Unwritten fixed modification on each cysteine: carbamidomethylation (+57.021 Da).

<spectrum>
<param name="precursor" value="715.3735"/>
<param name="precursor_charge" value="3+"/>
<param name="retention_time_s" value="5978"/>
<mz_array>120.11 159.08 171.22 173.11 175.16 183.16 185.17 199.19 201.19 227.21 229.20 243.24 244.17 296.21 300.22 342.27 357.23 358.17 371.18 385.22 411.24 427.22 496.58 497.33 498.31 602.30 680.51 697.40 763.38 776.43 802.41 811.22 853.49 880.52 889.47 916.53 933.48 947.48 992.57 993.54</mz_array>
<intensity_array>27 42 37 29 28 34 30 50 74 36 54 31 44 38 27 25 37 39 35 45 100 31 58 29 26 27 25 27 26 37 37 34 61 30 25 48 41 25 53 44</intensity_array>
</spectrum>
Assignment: (pyro)-QAIDILEDLGTPCLIHQPK
Confidence: probable, 90%
Could also be: n/a
Modifications: cyclisation to pyroglutamate on the N-terminus; Monoisotopic mass: 2143.0983 Da; Matched intensity: 20%; Bonds covered: 6 of 18; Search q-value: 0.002; Precursor neutral mass: 2143.099 Da
Ions assigned:
ion	m/z
y2	244.17
y8	992.57
y14++	811.22
b2	183.16
b3	296.21
b4	411.24

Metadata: Sample details: organism: Salmonella enterica serovar Typhimurium; material: cells; medium: M9CA medium with glucose. Proteolytic enzyme: trypsin. The instrument was Orbitrap Fusion Lumos. Fragment tolerance: 0.5 m/z.